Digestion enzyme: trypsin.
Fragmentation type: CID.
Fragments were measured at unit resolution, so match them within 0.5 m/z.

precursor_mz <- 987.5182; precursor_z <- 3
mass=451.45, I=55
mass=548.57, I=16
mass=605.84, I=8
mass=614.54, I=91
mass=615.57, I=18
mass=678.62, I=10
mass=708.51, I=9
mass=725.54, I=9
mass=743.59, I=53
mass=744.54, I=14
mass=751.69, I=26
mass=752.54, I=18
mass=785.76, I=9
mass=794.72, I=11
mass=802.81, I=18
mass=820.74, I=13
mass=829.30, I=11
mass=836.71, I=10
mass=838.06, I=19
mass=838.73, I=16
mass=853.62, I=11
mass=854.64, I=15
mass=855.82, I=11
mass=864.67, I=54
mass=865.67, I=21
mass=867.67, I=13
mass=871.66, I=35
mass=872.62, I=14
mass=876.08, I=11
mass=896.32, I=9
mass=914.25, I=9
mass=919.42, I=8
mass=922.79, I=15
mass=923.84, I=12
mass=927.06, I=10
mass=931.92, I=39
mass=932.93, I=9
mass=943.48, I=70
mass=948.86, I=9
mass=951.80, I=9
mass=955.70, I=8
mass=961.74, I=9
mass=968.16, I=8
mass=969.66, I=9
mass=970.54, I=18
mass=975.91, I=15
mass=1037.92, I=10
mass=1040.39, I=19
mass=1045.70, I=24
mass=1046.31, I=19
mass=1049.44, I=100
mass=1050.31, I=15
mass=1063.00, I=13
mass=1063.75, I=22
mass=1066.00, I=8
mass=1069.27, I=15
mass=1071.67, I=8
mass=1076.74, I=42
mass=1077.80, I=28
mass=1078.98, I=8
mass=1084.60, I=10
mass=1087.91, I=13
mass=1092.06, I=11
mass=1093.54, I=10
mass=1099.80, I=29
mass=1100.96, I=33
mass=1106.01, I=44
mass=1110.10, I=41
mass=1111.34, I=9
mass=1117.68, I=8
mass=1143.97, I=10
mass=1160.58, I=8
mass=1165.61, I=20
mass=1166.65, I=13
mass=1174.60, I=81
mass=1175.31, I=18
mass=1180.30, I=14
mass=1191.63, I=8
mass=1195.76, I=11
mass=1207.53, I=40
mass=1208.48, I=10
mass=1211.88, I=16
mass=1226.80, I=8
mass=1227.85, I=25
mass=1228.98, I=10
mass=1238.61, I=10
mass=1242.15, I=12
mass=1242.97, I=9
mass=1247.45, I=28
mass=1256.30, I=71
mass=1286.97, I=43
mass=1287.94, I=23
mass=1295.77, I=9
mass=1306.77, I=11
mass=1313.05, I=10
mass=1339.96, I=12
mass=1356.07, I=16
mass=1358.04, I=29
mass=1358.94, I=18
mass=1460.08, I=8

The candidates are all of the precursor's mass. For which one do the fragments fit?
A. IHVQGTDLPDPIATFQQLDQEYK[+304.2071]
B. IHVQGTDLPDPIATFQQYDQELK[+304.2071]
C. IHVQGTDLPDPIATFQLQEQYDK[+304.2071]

IHVQGTDLPDPIATFQQLDQEYK[+304.2071], option A.

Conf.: confident
Fragment matches: {"y15++": 1049.44, "y2": 614.54, "y13++": 943.48, "y1": 451.45, "b8": 864.67, "y3": 743.59, "y16++": 1106.01, "b12": 1286.97, "b10": 1076.74, "b17++": 931.92, "y4": 871.66, "b20-H2O++": 1100.96, "y6": 1099.80, "b10 isotope": 1077.80, "y7": 1227.85, "b19++": 1045.70, "b12 isotope": 1287.94, "b8 isotope": 865.67, "y11++": 838.06, "y2 isotope": 615.57, "y21++": 1356.07, "y4-NH3": 854.64, "y4 isotope": 872.62, "y3 isotope": 744.54, "b16++": 867.67, "y4-H2O": 853.62, "y7 isotope": 1228.98, "y5-NH3": 969.66, "b9": 961.74}